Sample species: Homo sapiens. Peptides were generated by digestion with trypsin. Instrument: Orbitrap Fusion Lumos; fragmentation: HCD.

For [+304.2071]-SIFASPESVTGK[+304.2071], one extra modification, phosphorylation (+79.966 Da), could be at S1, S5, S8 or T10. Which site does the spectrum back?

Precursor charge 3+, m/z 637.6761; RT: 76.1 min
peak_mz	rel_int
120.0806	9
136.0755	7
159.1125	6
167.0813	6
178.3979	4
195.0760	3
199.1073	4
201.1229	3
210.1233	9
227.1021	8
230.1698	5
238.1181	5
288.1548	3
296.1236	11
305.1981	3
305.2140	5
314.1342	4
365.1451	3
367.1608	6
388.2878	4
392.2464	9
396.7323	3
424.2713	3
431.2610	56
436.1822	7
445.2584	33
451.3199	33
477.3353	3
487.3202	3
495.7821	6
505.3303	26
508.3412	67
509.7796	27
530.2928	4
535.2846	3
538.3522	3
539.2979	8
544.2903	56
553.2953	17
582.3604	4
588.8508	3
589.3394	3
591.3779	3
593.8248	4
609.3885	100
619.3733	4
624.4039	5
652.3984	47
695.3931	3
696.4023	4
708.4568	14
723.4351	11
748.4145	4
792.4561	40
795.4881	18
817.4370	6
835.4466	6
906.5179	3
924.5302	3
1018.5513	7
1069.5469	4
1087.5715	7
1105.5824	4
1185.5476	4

Compatible with y5 at 795.4881 and y6 at 924.5302: S5. Not compatible: S8. Fits S5, not S1: b2 at 505.3303, b3 at 652.3984 and b4 at 723.4351. Supporting ion data: y3 at 609.3885, y4 at 708.4568 and y5 at 795.4881. Fit: S5, not T10. Modified at S5: [+304.2071]-SIFAS[+79.9663]PESVTGK[+304.2071].

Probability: 0.99
Peak labels: 609.3885 y3, 508.3412 y2, 652.3984 b3, 792.4561 b5-H3PO4, 451.3199 y1, 505.3303 b2, 795.4881 y5, 708.4568 y4, 296.1236 int PES-H2O, 723.4351 b4, 120.0806 imm. F, 392.2464 b1, 227.1021 int PE, 1018.5513 b7-H3PO4, 305.2140 tag ion, 624.4039 a3, 314.1342 int PES, 199.1073 int PE-CO, 1105.5824 b8-H3PO4, 1185.5476 b8-H2O, 924.5302 y6, 477.3353 a2, 201.1229 int VT, 906.5179 y6-H2O, 305.1981 y3 2+, 591.3779 y3-H2O, 487.3202 b2-H2O, 288.1548 int SVT